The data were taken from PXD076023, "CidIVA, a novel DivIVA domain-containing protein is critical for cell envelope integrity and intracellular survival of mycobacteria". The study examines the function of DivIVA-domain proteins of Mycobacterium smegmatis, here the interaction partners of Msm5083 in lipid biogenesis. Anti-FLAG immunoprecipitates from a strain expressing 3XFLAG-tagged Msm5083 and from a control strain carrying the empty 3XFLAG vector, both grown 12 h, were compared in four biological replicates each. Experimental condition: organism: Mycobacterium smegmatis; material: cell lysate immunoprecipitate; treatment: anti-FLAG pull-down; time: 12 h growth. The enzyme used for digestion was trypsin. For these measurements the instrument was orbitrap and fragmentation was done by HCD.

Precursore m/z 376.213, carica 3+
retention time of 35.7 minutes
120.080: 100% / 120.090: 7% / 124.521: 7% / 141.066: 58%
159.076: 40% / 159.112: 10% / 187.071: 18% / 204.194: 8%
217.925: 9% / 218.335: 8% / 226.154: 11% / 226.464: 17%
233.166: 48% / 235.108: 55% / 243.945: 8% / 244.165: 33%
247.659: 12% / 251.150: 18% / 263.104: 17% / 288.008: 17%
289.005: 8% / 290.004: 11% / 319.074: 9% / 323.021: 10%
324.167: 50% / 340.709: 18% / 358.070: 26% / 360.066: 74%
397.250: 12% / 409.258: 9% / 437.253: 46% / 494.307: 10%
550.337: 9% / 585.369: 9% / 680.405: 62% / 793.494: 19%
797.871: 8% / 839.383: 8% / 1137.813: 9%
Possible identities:
- ADFISVHLPK | 0.99
Modifications: none; Calculated mass: 1125.6182 Da; Explained intensity: 47%; Bonds covered: 5 of 9; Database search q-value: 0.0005; Residues whose order the peaks leave open: A1-D2, S5-V6, H7-L8, P9-K10
Ions assigned: 120.080: Imm-F, 159.076: a2, 187.071: b2, 226.154: y2-H2O, 244.165: y2, 247.659: y4^2+, 324.167: int SVH, 340.709: y6^2+, 397.250: y7^2+, 437.253: int ISVH, 494.307: y4, 680.405: y6, 793.494: y7